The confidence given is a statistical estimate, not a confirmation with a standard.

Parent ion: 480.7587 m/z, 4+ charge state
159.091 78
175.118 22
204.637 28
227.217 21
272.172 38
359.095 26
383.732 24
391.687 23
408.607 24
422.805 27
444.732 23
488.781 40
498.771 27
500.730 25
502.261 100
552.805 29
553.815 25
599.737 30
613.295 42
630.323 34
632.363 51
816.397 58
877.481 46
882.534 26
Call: KH[Carbamidomethyl]EIALQVQWQETPR
Certainty: speculative
Close rivals: [Carbamidomethyl]-KHEIALQVQWQETPR [speculative]; KHE[Carbamidomethyl]IALQVQWQETPR [speculative]
Localization is not certain.
Fragment annotation (top candidate):
- 159.091: Imm-W
- 175.118: y_1
- 272.172: y_2
- 488.781: b_8(2+)
- 502.261: y_4
- 552.805: b_9(2+)
- 613.295: y_5-17
- 630.323: y_5
- 816.397: y_6
- 877.481: b_7

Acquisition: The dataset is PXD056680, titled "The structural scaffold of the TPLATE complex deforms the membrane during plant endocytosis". Organism(s): Arabidopsis thaliana. Proteolytic enzyme: trypsin.